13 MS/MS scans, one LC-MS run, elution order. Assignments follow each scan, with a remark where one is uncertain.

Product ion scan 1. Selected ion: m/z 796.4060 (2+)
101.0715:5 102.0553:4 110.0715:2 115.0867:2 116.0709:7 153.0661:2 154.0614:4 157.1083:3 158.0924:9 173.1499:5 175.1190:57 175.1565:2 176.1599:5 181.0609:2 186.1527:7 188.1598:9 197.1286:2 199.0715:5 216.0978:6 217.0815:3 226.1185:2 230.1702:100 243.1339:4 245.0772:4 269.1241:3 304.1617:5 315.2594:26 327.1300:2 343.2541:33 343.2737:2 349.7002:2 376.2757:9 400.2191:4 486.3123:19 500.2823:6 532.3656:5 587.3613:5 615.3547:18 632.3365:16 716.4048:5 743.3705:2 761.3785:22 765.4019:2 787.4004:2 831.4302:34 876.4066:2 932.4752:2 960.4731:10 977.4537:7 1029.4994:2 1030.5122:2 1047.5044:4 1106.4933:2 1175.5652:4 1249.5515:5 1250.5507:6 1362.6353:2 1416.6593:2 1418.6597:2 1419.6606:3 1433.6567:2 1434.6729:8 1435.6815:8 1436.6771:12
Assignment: [TMT6plex]-LE[Methyl]ETDESQLER (probable)
Precursor error: +2.2 ppm | Organism: Mus musculus | Neutral mass: 1590.797 Da | Stretches of unproven order: none
Annotated peaks: 230.17 = intact tag | 175.12 = y1 | 831.43 = b5 | 343.25 = b1 | 315.26 = a1 | 761.38 = y6 | 486.31 = b2 | 615.35 = b3 | 632.34 = y5 | 960.47 = b6 | 158.09 = y1-NH3 | 977.45 = y8 | 216.10 = internal-SQ | 1250.55 = y10 M+1 | 1249.55 = y10 | 587.36 = a3 | 199.07 = internal-TD-H2O | 304.16 = y2 | 716.40 = b4 | 101.07 = Q immonium | 243.13 = internal-LE | 400.22 = y3-NH3 | 245.08 = internal-DE | 102.06 = E immonium | 1047.50 = b7 | 1175.57 = b8 | 157.11 = y1-H2O | 217.08 = internal-TD | 743.37 = y6-H2O | 787.40 = p-H2O(2+) | 1106.49 = y9 | 876.41 = y7 | 1029.50 = b7-H2O | 932.48 = a6

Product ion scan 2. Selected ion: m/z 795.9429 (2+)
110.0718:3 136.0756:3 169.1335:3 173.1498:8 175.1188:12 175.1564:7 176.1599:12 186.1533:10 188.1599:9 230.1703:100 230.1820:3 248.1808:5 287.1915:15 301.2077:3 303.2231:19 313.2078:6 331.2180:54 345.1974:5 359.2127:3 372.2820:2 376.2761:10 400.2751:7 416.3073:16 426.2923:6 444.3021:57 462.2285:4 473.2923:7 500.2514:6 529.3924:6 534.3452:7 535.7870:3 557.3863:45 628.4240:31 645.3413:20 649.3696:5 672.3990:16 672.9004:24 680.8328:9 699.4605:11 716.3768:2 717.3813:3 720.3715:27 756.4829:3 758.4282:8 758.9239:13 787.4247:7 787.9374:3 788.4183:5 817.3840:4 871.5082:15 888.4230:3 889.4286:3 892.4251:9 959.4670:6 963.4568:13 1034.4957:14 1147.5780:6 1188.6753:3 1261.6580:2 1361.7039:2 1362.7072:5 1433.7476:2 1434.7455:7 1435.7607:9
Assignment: [TMT6plex]-TLLAAGDK[TMT6plex]DGDG (confident)
Precursor error: +2.9 ppm | Organism: Mus musculus | Neutral mass: 1589.871 Da | Stretches of unproven order: K8-D9, G10-D11
Annotated peaks: 230.17 = intact tag | 444.30 = b2 | 331.22 = b1 | 557.39 = b3 | 628.42 = b4 | 720.37 = y5 | 672.90 = b9(2+) M+1 | 645.34 = internal-GDK[TMT6plex]D | 303.22 = a1 | 672.40 = b9(2+) | 416.31 = a2 | 871.51 = b7 | 1034.50 = y9 | 758.92 = b11(2+) M+1 | 963.46 = y8 | 699.46 = b5 | 892.43 = y7 | 758.43 = b11(2+) | 473.29 = internal-DK[TMT6plex] | 787.42 = p-NH3(2+) | 426.29 = b2-H2O | 1147.58 = y10 | 529.39 = a3 | 817.38 = y6-H2O | 756.48 = b6

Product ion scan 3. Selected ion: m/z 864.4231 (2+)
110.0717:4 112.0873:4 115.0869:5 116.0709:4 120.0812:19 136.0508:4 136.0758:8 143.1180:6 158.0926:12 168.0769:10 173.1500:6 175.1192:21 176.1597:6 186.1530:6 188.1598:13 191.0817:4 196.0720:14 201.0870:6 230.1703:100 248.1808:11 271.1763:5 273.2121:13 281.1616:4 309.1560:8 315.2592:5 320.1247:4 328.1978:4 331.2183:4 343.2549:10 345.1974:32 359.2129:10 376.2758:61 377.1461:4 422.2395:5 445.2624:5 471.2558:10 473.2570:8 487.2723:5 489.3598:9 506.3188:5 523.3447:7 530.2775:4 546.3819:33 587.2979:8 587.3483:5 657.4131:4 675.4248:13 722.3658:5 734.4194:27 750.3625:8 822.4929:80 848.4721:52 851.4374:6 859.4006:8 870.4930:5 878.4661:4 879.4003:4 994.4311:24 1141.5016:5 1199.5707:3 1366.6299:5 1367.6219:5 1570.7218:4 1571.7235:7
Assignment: [TMT6plex]-DQGGYEDFVE[Methyl]GLR (probable)
Precursor error: -2.8 ppm | Organism: Mus musculus | Neutral mass: 1726.832 Da | Stretches of unproven order: V9-L12
Annotated peaks: 230.17 = intact tag | 345.20 = b1 | 734.42 = y6 | 994.43 = b7 | 175.12 = y1 | 120.08 = F immonium | 158.09 = y1-NH3 | 471.26 = y4-NH3 | 473.26 = b2 | 136.08 = Y immonium | 587.30 = b4 | 750.36 = b5 | 1367.62 = y12-NH3 M+1 | 445.26 = a2 | 1141.50 = b8 | 587.35 = y5 | 722.37 = a5 | 1366.63 = y12-NH3 | 271.18 = y2-NH3 | 530.28 = b3 | 112.09 = R-NH3 immonium | 328.20 = y3-NH3 | 879.40 = b6

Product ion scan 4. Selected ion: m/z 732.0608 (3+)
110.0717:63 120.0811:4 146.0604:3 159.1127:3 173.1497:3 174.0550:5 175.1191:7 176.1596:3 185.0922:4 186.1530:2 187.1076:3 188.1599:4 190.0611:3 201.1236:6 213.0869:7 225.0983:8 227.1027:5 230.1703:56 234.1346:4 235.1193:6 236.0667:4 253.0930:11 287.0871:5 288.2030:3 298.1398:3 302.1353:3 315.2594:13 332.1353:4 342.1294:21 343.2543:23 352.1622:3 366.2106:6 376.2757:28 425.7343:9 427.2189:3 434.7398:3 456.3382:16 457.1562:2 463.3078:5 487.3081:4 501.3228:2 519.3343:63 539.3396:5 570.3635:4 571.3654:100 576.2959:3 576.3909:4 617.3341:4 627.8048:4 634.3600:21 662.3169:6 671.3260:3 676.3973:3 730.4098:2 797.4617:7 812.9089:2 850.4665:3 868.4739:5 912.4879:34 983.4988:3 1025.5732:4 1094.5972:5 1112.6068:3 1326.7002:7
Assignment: [TMT6plex]-LLDPEDISVDHPDE[Methyl]K[TMT6plex] (probable)
Precursor error: +1.6 ppm | Organism: Mus musculus | Neutral mass: 2193.161 Da | Stretches of unproven order: P4-E5
Annotated peaks: 571.37 = b3 | 110.07 = H immonium | 519.33 = y2 | 230.17 = intact tag | 912.49 = b6 | 376.28 = y1 | 343.25 = b1 | 342.13 = internal-DPE | 634.36 = y3 | 456.34 = b2 | 315.26 = a1 | 253.09 = internal-DH | 425.73 = y5-H2O(2+) | 225.10 = internal-DH-CO | 797.46 = b5 | 213.09 = internal-DP | 1326.70 = b10 | 201.12 = internal-IS | 366.21 = y4(2+) | 235.12 = internal-HP | 227.10 = internal-PE | 868.47 = y5 | 1094.60 = b8-H2O | 1025.57 = b7 | 185.09 = internal-DP-CO | 617.33 = y3-NH3 | 1112.61 = b8 | 983.50 = y6 | 159.11 = internal-SV-CO | 434.74 = y5(2+) | 576.30 = y8-H2O(2+) | 850.47 = y5-H2O | 187.11 = internal-SV | 302.14 = internal-SVD | 352.16 = internal-VDH | 501.32 = y2-H2O | 457.16 = internal-DPED

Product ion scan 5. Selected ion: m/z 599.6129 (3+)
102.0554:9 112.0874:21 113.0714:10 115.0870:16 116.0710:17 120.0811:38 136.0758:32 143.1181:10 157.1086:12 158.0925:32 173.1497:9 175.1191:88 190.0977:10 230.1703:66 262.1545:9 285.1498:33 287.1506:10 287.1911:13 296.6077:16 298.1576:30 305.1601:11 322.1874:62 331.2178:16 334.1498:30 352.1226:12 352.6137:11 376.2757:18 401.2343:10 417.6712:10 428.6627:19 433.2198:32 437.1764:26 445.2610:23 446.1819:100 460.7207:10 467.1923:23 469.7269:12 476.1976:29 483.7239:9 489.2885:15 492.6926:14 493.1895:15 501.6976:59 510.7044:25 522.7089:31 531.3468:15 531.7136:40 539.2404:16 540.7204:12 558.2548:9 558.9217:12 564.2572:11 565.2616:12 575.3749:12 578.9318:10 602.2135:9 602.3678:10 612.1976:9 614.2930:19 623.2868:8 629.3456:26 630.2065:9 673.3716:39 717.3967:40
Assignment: [TMT6plex]-TTGLDEGLEYEFR with a calcium ion in place of two protons (+37.947 Da); the site is not settled (probable)
Organism: Mus musculus | Neutral mass: 1795.817 Da
Annotated peaks: 175.12 = y1 | 230.17 = intact tag | 322.19 = y2 | 531.71 = y8-H2O(2+) | 717.40 = b5 | 120.08 = F immonium | 136.08 = Y immonium | 158.09 = y1-NH3 | 433.22 = y3-H2O | 476.20 = y7(2+) | 467.19 = y7-H2O(2+) | 112.09 = R-NH3 immonium | 614.29 = y4 | 331.22 = b1 | 489.29 = b3 | 157.11 = y1-H2O | 540.72 = y8(2+) | 305.16 = y2-NH3 | 602.37 = b4 | 102.06 = E immonium

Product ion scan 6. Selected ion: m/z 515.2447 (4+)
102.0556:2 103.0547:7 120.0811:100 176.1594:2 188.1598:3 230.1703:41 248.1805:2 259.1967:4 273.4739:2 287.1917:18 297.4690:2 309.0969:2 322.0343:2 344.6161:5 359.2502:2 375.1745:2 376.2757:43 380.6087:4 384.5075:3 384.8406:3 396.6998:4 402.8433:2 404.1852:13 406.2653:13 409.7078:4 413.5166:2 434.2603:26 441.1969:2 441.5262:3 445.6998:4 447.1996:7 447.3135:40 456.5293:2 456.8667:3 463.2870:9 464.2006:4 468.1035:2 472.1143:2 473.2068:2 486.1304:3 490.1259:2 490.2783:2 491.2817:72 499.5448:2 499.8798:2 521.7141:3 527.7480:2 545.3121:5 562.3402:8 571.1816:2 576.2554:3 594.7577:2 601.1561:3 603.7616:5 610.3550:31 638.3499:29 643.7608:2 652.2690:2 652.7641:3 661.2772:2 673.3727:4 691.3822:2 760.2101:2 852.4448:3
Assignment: [TMT6plex]-GFGFVDFNSEEDAK[TMT6plex] with a calcium ion in place of two protons (+37.947 Da); the site is not settled (probable)
Organism: Mus musculus | Neutral mass: 2056.950 Da
Annotated peaks: 120.08 = F immonium | 491.28 = b3 | 376.28 = y1 | 230.17 = intact tag | 447.31 = y2 | 610.36 = a4 | 638.35 = b4 | 434.26 = b2 | 287.19 = b1 | 406.27 = a2 | 463.29 = a3 | 562.34 = y3 | 603.76 = y8(2+) | 545.31 = y3-NH3 | 464.20 = y6-H2O(2+) | 259.20 = a1 | 673.37 = y4-H2O | 852.44 = b6 | 652.76 = y9-NH3(2+) | 521.71 = y7-NH3(2+) | 102.06 = E immonium | 594.76 = y8-H2O(2+) | 691.38 = y4 | 661.28 = y9(2+) | 473.21 = y6(2+) | 359.25 = y1-NH3 | 652.27 = y9-H2O(2+)

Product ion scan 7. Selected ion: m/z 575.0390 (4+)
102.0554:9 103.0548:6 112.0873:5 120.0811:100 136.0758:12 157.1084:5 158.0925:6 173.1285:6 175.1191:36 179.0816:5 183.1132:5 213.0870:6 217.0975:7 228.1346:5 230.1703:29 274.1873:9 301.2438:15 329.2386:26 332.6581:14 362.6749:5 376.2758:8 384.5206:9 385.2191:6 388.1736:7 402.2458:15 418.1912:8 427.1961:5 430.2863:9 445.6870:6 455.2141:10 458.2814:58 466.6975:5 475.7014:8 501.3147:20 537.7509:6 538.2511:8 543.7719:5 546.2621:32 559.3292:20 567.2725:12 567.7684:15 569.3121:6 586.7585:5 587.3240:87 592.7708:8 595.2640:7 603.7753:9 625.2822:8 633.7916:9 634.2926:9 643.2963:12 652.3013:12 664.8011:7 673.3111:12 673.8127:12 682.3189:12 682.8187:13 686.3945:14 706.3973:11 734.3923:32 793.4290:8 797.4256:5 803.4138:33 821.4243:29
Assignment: [TMT6plex]-VEEFSLPDALNEGQVQVR with a calcium ion in place of two protons (+37.947 Da) (unlocalised) (probable)
Organism: Mus musculus | Neutral mass: 2296.127 Da
Annotated peaks: 120.08 = F immonium | 587.32 = b3 | 458.28 = b2 | 175.12 = y1 | 803.41 = b5-H2O | 734.39 = b4 | 230.17 = intact tag | 821.42 = b5 | 329.24 = b1 | 559.33 = a3 | 501.31 = y4 | 567.77 = y10-NH3(2+) | 301.24 = a1 | 402.25 = y3 | 686.39 = y6 | 682.82 = y12(2+) M+1 | 673.81 = y12-H2O(2+) M+1 | 673.31 = y12-H2O(2+) | 682.32 = y12(2+) | 567.27 = y10-H2O(2+) | 706.40 = a4 | 634.29 = y11(2+) M+1 | 102.06 = E immonium | 430.29 = a2 | 274.19 = y2 | 633.79 = y11(2+) | 625.28 = y11-NH3(2+) | 475.70 = y8-NH3(2+) | 793.43 = a5 | 418.19 = y7-H2O(2+) | 213.09 = internal-PD | 569.31 = b3-H2O | 385.22 = y3-NH3 | 158.09 = y1-NH3 | 228.13 = internal-LN | 112.09 = R-NH3 immonium | 157.11 = y1-H2O | 427.20 = y7(2+)

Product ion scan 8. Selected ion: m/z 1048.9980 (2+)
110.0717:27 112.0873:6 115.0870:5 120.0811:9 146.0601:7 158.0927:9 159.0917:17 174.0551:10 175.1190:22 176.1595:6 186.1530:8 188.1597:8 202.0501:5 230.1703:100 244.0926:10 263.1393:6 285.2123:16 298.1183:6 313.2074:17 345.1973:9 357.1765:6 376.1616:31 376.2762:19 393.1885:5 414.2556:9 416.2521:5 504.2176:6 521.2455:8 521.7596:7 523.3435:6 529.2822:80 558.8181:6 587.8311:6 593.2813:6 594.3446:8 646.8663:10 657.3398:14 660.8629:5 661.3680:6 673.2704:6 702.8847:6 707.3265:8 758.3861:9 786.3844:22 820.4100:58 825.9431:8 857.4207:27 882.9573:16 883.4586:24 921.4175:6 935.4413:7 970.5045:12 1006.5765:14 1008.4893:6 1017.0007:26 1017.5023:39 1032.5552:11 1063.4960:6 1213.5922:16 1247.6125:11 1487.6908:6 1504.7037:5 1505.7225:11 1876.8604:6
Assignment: [TMT6plex]-M[Oxidation]TDQEAIQDLWQW[Dioxidation]R (probable)
Precursor error: -1.0 ppm | Organism: Mus musculus | Neutral mass: 2095.981 Da | Stretches of unproven order: M1-D3, Q4-E5
Annotated peaks: 230.17 = intact tag | 529.28 = b3-CH4SO | 820.41 = y5 | 1017.50 = p-CH4SO(2+) M+1 | 376.16 = y2-NH3 | 857.42 = b6-CH4SO | 1017.00 = p-CH4SO(2+) | 786.38 = b5-CH4SO | 175.12 = y1 | 159.09 = W immonium | 1213.59 = b9-CH4SO | 657.34 = b4-CH4SO | 970.50 = b7-CH4SO | 1247.61 = y9 | 158.09 = y1-NH3 | 414.26 = b2-CH4SO | 521.25 = y3 | 707.33 = y4 | 935.44 = y6 | 112.09 = R-NH3 immonium | 593.28 = b3 | 1487.69 = y11-NH3 | 504.22 = y3-NH3 | 921.42 = b6 | 1063.50 = y7 | 357.18 = internal-IQD | 393.19 = y2

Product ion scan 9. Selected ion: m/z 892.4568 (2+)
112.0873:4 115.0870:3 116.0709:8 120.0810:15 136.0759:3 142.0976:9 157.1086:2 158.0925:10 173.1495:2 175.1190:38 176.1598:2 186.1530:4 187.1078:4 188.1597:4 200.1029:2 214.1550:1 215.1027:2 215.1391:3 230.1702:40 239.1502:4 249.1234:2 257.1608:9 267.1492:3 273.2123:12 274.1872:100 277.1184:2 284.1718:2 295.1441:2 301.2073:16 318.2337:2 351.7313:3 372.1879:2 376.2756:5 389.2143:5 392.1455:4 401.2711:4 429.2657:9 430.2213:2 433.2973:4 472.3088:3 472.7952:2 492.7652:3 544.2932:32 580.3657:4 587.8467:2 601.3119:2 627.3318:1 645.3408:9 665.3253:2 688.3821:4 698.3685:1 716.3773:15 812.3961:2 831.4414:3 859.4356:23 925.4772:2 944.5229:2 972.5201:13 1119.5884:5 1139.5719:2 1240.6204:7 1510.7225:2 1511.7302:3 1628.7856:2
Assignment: [TMT6plex]-AQDTAE[Methyl]LFFEDVR (probable)
Precursor error: -0.0 ppm | Organism: Mus musculus | Neutral mass: 1782.899 Da | Stretches of unproven order: F9-E10
Annotated peaks: 274.19 = y2 | 230.17 = intact tag | 175.12 = y1 | 544.29 = b3 | 859.44 = b6 | 301.21 = b1 | 120.08 = F immonium | 716.38 = b5 | 972.52 = b7 | 273.21 = a1 | 158.09 = y1-NH3 | 429.27 = b2 | 257.16 = y2-NH3 | 645.34 = b4 | 1240.62 = y10 | 1119.59 = b8 | 389.21 = y3 | 392.15 = internal-FED | 187.11 = internal-AE[Methyl]-CO | 401.27 = a2 | 688.38 = a5 | 112.09 = R-NH3 immonium | 831.44 = a6 | 267.15 = internal-FF-CO | 1511.73 = b11 M+1 | 1510.72 = b11 | 277.12 = internal-FE | 157.11 = y1-H2O | 215.10 = internal-AE[Methyl] | 944.52 = a7 | 249.12 = internal-FE-CO | 295.14 = internal-FF | 1139.57 = y9 | 372.19 = y3-NH3 | 925.48 = y7 | 665.33 = y5 | 812.40 = y6 | 698.37 = b5-H2O | 627.33 = b4-H2O

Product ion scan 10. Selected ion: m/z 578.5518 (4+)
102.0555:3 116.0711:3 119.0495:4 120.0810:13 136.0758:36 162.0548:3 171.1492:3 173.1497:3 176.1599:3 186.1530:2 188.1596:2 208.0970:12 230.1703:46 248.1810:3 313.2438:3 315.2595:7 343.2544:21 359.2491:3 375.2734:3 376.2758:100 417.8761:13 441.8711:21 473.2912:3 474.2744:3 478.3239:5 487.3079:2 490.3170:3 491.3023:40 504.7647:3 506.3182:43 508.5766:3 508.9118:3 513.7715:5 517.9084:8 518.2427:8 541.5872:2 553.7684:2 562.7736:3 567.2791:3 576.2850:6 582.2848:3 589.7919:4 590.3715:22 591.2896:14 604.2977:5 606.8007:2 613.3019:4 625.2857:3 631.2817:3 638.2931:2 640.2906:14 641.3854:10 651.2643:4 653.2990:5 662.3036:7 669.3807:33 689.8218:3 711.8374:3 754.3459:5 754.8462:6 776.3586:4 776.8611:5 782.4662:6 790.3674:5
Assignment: [TMT6plex]-LYYLTSEADVEAVVDK[TMT6plex] with a calcium ion in place of two protons (+37.947 Da); the site is not settled (probable)
Organism: Mus musculus | Neutral mass: 2310.178 Da
Annotated peaks: 376.28 = y1 | 230.17 = intact tag | 506.32 = b2 | 491.30 = y2 | 136.08 = Y immonium | 669.38 = b3 | 590.37 = y3 | 343.25 = b1 | 641.39 = a3 | 315.26 = a1 | 782.47 = b4 | 478.32 = a2 | 474.27 = y2-NH3 | 473.29 = y2-H2O | 102.06 = E immonium | 562.77 = y8-NH3(2+) | 359.25 = y1-NH3 | 606.80 = y9(2+)

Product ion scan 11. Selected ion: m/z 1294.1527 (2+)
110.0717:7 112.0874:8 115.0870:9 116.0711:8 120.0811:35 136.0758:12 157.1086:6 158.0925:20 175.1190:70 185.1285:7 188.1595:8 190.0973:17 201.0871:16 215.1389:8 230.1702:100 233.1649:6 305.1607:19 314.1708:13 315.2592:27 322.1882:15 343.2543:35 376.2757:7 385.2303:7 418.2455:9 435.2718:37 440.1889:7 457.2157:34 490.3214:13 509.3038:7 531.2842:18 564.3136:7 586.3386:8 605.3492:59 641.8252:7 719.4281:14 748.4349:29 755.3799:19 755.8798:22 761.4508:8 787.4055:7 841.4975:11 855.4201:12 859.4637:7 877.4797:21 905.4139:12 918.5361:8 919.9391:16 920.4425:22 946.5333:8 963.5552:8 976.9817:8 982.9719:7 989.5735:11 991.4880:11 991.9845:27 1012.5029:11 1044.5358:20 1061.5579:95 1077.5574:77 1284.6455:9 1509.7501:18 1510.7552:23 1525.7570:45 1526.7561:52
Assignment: [TMT6plex]-IFDRNADGYIDAEELAEIFR picked at isotope +1 (probable)
Organism: Mus musculus | Neutral mass: 2586.291 Da (M+1 peak) | Stretches of unproven order: N5-A6, G8-D11, A12-E13, L15-A16
Annotated peaks: 230.17 = intact tag | 1061.56 = b7 | 1077.56 = y9 | 175.12 = y1 | 605.35 = b3 | 1526.76 = y13 M+1 | 1525.76 = y13 | 435.27 = y3 | 120.08 = F immonium | 343.25 = b1 | 457.22 = internal-DRNA | 748.43 = y6 | 315.26 = a1 | 991.98 = y17(2+) M+1 | 1510.76 = b11 M+1 | 920.44 = b14(2+) M+1 | 755.88 = b11(2+) M+1 | 877.48 = y7 | 158.09 = y1-NH3 | 1044.54 = b7-NH3 | 755.38 = b11(2+) | 305.16 = y2-NH3 | 1509.75 = b11 | 201.09 = internal-AE | 919.94 = b14(2+) | 322.19 = y2 | 490.32 = b2 | 314.17 = internal-ELA | 855.42 = b13(2+) | 136.08 = Y immonium | 991.49 = y17(2+) | 1284.65 = p-H2O(2+) | 418.25 = y3-NH3 | 112.09 = R-NH3 immonium | 946.53 = b6 | 761.45 = b4 | 918.54 = a6 | 564.31 = y4 | 185.13 = internal-LA | 982.97 = y17-NH3(2+) | 859.46 = y7-H2O | 157.11 = y1-H2O

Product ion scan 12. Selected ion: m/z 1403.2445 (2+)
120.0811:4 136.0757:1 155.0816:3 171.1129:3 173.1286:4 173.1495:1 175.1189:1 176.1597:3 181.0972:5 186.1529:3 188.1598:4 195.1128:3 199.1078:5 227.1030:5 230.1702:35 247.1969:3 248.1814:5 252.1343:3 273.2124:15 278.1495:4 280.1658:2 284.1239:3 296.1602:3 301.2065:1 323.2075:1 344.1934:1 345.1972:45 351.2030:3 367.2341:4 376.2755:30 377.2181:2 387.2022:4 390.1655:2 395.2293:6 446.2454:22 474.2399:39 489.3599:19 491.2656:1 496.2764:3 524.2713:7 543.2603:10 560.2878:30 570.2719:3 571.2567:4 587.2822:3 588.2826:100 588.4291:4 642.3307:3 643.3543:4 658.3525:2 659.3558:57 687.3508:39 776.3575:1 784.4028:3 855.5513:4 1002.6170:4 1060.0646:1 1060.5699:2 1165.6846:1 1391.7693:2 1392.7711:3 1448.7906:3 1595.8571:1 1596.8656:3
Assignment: [TMT6plex]-DENVPPTVEFGPEYFD[Dehydrated]GLVIK[TMT6plex] (probable)
Precursor error: +2.4 ppm | Organism: Mus musculus | Neutral mass: 2804.474 Da | Stretches of unproven order: P6-E9, P12-E13, D16-L18
Annotated peaks: 588.28 = b3 | 659.36 = a4 | 345.20 = b1 | 687.35 = b4 | 474.24 = b2 | 230.17 = intact tag | 560.29 = a3 | 376.28 = y1 | 446.25 = a2 | 489.36 = y2 | 524.27 = internal-PPTVE | 395.23 = internal-VPPT | 227.10 = internal-PE | 199.11 = internal-PT | 181.10 = internal-PT-H2O | 571.26 = b3-NH3 | 278.15 = internal-PPT-H2O | 855.55 = y6 | 1002.62 = y7 | 120.08 = F immonium | 588.43 = y3 | 296.16 = internal-PPT | 1448.79 = y11 | 570.27 = b3-H2O | 784.40 = b5 | 195.11 = internal-PP | 171.11 = internal-GL | 284.12 = internal-GPE | 155.08 = internal-GP | 1060.57 = y17(2+) M+1 | 390.17 = internal-PEY | 1391.77 = y10 | 1595.86 = y12 | 1060.06 = y17(2+) | 1165.68 = y8 | 136.08 = Y immonium

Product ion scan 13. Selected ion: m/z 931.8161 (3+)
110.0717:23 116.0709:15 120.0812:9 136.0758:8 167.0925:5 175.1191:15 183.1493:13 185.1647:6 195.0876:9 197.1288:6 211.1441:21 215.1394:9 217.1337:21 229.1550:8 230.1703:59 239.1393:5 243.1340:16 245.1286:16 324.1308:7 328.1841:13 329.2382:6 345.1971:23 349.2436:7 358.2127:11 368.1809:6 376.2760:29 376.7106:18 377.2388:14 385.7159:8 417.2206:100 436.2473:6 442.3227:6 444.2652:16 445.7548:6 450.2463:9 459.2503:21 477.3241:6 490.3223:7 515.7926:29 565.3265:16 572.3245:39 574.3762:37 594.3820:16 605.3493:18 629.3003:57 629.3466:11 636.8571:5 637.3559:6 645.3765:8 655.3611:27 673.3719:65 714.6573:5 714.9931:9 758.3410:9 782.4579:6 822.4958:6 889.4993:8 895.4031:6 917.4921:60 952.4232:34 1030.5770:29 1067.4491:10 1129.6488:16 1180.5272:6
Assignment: no confident match
Neutral mass: 2792.426 Da

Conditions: Sample species: Mus musculus. Recorded for this sample: strain: C57BL/6 background; material: tibialis anterior muscle; health: mixed: healthy and Duchenne muscular dystrophy models; time: 80 weeks of age; multiplexed genotypes: wild type, mdx, mdx52 (3 mice each); fraction: IEF fraction 16. The protease used was trypsin. Spectra from Q Exactive, fragmentation method HCD.